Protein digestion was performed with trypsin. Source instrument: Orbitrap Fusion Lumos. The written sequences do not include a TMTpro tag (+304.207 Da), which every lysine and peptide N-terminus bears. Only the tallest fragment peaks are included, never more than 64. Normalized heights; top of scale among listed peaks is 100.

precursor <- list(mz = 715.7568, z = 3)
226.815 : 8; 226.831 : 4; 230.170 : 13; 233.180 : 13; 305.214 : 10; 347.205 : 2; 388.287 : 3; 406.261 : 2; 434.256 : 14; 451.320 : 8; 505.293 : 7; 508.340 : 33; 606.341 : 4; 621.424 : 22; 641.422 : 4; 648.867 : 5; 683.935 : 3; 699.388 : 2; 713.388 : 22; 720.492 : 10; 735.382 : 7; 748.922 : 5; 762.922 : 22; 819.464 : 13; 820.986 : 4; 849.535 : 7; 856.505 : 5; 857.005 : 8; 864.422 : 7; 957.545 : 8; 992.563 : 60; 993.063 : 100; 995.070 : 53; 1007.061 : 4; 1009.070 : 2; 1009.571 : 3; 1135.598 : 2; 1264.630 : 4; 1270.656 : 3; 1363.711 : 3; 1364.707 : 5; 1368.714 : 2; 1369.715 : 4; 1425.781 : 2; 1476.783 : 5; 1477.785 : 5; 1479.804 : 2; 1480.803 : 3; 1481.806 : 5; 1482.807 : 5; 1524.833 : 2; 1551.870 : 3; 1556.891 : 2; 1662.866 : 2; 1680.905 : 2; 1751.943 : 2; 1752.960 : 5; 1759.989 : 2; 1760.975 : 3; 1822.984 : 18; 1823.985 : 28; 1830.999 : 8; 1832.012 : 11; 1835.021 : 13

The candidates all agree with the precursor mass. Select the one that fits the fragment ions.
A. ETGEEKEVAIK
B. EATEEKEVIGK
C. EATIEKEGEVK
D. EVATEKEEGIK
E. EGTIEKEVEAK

B, sequence EATEEKEVIGK. b and y ions matched in the spectrum: 3 for A, 19 for B, 6 for C, 6 for D and 3 for E.

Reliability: 0.99
Peak assignments: 305.214 -> cleaved tag, 406.261 -> a1, 434.256 -> b1, 451.320 -> y1, 505.293 -> b2, 508.340 -> y2, 606.341 -> b3, 621.424 -> y3, 641.422 -> y6++, 648.867 -> b6++, 713.388 -> b7++, 720.492 -> y4, 735.382 -> b4, 762.922 -> b8++, 819.464 -> b9++, 820.986 -> y9++, 849.535 -> y5, 856.505 -> y10++, 857.005 -> y10++ iso1, 864.422 -> b5, 1425.781 -> b7, 1524.833 -> b8